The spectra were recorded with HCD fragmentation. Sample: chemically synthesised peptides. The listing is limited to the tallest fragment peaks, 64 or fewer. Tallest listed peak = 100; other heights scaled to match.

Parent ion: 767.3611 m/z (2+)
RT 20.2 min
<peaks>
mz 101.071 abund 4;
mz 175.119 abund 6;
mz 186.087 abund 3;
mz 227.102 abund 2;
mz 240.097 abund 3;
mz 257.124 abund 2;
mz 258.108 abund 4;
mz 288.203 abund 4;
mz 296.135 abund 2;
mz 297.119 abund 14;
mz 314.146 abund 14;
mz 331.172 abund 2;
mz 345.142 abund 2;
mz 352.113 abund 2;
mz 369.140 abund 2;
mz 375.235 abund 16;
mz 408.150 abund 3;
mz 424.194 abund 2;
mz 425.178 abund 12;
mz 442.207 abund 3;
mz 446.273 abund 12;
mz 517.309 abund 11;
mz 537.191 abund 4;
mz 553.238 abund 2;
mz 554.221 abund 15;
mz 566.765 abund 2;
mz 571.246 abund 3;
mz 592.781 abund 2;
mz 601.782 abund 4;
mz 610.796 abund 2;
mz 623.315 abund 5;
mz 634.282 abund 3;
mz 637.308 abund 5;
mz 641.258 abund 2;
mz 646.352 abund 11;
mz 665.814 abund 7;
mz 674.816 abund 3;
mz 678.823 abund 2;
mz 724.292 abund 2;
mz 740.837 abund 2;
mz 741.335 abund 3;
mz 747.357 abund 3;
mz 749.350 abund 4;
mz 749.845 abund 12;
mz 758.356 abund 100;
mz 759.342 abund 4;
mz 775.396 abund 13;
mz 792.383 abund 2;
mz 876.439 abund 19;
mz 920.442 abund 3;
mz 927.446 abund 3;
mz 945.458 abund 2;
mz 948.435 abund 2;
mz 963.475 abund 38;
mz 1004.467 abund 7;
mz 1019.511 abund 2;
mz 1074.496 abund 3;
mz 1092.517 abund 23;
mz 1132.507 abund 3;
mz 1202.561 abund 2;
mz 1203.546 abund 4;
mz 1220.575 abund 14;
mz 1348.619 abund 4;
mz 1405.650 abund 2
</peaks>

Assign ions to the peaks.
175.119 = y1, 288.203 = y2, 375.235 = y3, 446.273 = y4, 517.309 = y5, 646.352 = y6, 775.396 = y7, 876.439 = y8, 963.475 = y9, 1092.517 = y10, 1220.575 = y11, 610.796 = y11(2+), 674.816 = y12(2+), 1405.650 = y13, 186.087 = b2, 314.146 = b3, 442.207 = b4, 571.246 = b5, 945.458 = y9-H2O, 1074.496 = y10-H2O, 1202.561 = y11-H2O, 1203.546 = y11-NH3, 601.782 = y11-H2O(2+), 665.814 = y12-H2O(2+), 296.135 = b3-H2O, 297.119 = b3-NH3, 424.194 = b4-H2O, 425.178 = b4-NH3, 553.238 = b5-H2O, 554.221 = b5-NH3, 641.258 = b6-NH3, 101.071 = a1, 758.356 = p-H2O(2+), 240.097 = int QE-H2O, 257.124 = int QQ, 258.108 = int QE, 345.142 = int QES

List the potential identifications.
{"QGQQESTEEAASLR": "99%"}

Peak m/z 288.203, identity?
m/z 288.203 corresponds to y2, i.e. the last 2 residues (LR), charge 1+.

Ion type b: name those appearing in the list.
b2, b3, b4 and b5.

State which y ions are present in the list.
y1, y2, y3, y4, y5, y6, y7, y8, y9, y10, y11, y12 and y13.

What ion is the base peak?
The peak at m/z 758.356 comes from p-H2O(2+), that is, the whole peptide after loss of water.